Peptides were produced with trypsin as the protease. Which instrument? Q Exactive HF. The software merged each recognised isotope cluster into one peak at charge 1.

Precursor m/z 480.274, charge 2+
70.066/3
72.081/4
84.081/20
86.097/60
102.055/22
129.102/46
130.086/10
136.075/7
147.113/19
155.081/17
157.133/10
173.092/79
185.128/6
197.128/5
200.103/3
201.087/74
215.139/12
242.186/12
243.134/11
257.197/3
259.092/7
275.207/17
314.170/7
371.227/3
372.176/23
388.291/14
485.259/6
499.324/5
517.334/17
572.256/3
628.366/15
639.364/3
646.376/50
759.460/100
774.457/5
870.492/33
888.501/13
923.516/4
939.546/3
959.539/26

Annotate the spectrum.
84.081 imm(K-NH3); 86.097 imm(L/I); 102.055 imm(E); 129.102 y1-H2O; 130.086 y1-NH3; 147.113 y1; 173.092 a2; 201.087 b2; 215.139 internal EI-CO; 242.186 internal LK; 243.134 internal EI; 257.197 y2-H2O; 259.092 internal EE; 275.207 y2; 314.170 b3; 371.227 y6-H2O^2; 372.176 internal EIE; 388.291 y3; 485.259 internal IEEL; 499.324 y4-H2O; 517.334 y4; 572.256 b5; 628.366 y5-H2O; 646.376 y5; 759.460 y6; 870.492 y7-H2O; 888.501 y7; 959.539 precursor

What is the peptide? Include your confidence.
AEIEELKK
Chance of being right: 0.99

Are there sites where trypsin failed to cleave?
1 (after K7).

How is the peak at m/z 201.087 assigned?
Ion b2 is the peak at m/z 201.087: the first 2 residues (AE), charge 1+.

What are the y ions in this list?
y1, y2, y3, y4, y5, y6 and y7.